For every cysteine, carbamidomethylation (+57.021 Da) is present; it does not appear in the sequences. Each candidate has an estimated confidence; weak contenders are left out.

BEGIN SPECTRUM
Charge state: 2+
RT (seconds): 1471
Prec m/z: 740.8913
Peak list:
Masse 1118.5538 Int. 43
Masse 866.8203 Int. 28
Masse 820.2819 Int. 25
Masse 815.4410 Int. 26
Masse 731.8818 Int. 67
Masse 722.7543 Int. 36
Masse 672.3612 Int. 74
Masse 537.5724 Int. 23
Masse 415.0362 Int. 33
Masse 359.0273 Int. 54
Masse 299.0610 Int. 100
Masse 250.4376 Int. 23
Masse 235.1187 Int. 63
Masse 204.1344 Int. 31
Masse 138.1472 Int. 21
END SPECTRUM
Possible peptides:
1. HPKGQATISEIDGK, fairly confident
Chemical formula: C63H105N19O22 | Calculated monoisotopic mass: 1479.7682 Da | Bonds covered: 4 of 13 | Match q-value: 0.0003 | Protein match: DNA-directed RNA polymerase subunit beta' (rpoC, A0ABM5M3F4) | Position in protein: 964-977 | Species: Bacillus atrophaeus | Precursor neutral mass: 1479.768 Da
Explained peaks:
| m/z | ion |
|---|---|
| 204.13 | y2 |
| 235.12 | b2 |
| 672.36 | y13++ |
| 731.88 | precursor-H2O++ |
| 815.44 | b8-H2O |
| 1118.55 | y11 |

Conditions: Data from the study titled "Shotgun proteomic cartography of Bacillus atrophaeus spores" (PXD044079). Organism: Bacillus atrophaeus ATCC 9372. Sample details: strain: ATCC 9372; material: spores; extract: SDS-PAGE single band, trypsin digest. The protease used was trypsin. Acquisition instrument: Q Exactive HF.